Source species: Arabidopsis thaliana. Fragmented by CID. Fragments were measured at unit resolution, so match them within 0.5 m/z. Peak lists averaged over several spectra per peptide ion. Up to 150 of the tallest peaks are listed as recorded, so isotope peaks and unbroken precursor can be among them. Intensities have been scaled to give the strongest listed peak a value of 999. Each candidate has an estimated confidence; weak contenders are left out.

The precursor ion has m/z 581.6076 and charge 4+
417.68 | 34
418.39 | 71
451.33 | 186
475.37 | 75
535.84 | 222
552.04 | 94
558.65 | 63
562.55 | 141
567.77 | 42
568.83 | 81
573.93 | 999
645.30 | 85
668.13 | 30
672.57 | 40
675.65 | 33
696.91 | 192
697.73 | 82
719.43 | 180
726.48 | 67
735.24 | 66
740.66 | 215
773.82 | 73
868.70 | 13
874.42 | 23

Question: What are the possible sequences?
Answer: [iTRAQ8plex]-IGIMPGYIHK[iTRAQ8plex]PGK[iTRAQ8plex]
Confidence: confident, 98%
Next best: -

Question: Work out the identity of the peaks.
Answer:
418.39,b1
451.33,y1
475.37,b2
535.84,y9³⁺
573.93,b10³⁺
719.43,b4

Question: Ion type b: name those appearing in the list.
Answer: b1, b2, b4 and b10.

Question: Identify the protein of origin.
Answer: Succinate--CoA ligase [ADP-forming] subunit alpha-1, mitochondrial (At5g08300, P68209), residues 185 to 197 (not unique: other genes encoding it, 1).